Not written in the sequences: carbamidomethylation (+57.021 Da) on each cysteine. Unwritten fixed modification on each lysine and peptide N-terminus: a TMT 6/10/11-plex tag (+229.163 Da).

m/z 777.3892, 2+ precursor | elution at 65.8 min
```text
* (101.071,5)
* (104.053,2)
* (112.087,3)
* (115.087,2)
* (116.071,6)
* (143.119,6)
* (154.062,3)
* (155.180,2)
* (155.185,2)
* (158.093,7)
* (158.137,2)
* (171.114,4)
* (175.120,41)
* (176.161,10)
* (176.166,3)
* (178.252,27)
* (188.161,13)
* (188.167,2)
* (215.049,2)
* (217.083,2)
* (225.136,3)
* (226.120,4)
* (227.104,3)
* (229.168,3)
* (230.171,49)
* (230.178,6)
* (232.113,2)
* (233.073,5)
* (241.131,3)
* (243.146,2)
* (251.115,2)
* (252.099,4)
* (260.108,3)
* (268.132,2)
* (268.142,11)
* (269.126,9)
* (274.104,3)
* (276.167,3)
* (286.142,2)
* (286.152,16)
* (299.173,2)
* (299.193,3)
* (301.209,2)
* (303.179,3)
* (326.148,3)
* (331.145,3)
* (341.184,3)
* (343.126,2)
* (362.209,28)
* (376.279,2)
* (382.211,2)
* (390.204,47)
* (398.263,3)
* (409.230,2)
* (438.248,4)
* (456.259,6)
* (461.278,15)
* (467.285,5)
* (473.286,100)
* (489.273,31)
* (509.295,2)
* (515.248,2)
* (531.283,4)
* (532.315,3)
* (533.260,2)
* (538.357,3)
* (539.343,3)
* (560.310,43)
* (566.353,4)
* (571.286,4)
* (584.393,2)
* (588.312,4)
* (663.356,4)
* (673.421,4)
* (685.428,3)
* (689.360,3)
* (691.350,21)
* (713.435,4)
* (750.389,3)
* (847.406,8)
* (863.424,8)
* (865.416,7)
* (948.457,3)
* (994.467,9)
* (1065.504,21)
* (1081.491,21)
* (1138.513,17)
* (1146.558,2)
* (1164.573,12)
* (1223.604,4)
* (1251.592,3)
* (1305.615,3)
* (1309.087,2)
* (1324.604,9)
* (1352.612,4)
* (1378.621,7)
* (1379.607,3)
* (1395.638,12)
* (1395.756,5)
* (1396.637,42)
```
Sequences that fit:
  CVAMSSTDGLQR	99%
Modifications: only the fixed ones
Formula: C59[13C]4H109N18[15N]O22S2
Species: Desulfitobacterium hafniense
Observed mass: 1552.764 Da
Order not shown by the fragments: none
Matched peaks:
* 101.071 = imm(Q)
* 104.053 = imm(M)
* 112.087 = imm(R-NH3)
* 143.119 = internal VA-CO
* 158.093 = y(1)-NH3
* 171.114 = internal VA
* 175.120 = y(1)
* 217.083 = internal TD
* 230.171 = cleaved tag
* 274.104 = internal TDG
* 286.142 = internal DGL
* 286.152 = y(2)-NH3
* 299.173 = internal GLQ
* 303.179 = y(2)
* 362.209 = a(1)
* 390.204 = b(1)
* 456.259 = y(4)-NH3
* 461.278 = a(2)
* 473.286 = y(4)
* 489.273 = b(2)
* 532.315 = a(3)
* 533.260 = y(10)(2+)
* 560.310 = b(3)
* 571.286 = y(5)-NH3
* 588.312 = y(5)
* 663.356 = a(4)
* 689.360 = y(6)
* 691.350 = b(4)
* 847.406 = b(6)-H2O
* 863.424 = y(8)
* 865.416 = b(6)
* 948.457 = b(7)-H2O
* 994.467 = y(9)
* 1065.504 = y(10)
* 1081.491 = b(8)
* 1138.513 = b(9)
* 1146.558 = y(11)-H2O
* 1164.573 = y(11)
* 1223.604 = a(10)
* 1251.592 = b(10)

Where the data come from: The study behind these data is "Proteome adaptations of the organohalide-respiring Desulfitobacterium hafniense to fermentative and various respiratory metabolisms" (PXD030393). The sample analysed here came from Desulfitobacterium hafniense DCB-2. Experimental condition: strain: DCB-2; material: cells; extract: OFF-Gel peptide fraction; fraction: 07. The digesting enzyme was trypsin. Acquisition: HCD on Orbitrap Fusion Lumos.